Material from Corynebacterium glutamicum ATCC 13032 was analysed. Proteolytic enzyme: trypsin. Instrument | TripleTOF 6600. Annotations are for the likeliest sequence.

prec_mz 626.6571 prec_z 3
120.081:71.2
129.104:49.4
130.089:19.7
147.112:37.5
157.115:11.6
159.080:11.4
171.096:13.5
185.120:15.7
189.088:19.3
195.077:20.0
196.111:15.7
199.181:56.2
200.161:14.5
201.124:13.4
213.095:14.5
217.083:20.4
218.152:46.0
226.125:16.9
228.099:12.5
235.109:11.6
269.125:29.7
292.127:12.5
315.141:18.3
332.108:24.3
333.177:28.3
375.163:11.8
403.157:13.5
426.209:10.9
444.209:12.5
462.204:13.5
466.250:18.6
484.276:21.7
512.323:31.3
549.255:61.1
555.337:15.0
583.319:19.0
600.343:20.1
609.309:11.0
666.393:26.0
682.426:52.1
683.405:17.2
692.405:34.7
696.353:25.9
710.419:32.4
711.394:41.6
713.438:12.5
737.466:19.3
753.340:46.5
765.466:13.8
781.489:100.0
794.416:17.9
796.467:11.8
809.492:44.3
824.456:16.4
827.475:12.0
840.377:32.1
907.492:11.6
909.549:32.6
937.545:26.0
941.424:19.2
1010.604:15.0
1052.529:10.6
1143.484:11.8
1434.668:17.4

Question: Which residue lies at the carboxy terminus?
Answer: Lysine [K].

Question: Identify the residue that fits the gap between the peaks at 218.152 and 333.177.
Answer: gap=115.025; residue=aspartate (D); residue mass=115.027

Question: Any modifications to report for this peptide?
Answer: No modifications to list.

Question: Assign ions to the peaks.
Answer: 120.081 (Imm-F), 549.255 (y5), 199.181 (a2), 682.426 (a6), 753.340 (y7), 218.152 (y2), 809.492 (b7), 147.112 (y1), 692.405 (b6-18), 909.549 (a8), 710.419 (b6), 840.377 (y8), 512.323 (b4), 333.177 (y3), 937.545 (b8), 332.108 (int SED), 941.424 (y9), 583.319 (b11-17^2), 462.204 (y9-18^2), 201.124 (y2-17), 444.209 (y4-18)

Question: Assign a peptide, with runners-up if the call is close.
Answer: LLERPTVQTSGFSEDAK
Reliability: 0.99
Not ruled out: -

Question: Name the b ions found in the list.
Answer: b4, b6, b7 and b8.

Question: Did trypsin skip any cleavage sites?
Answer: Zero.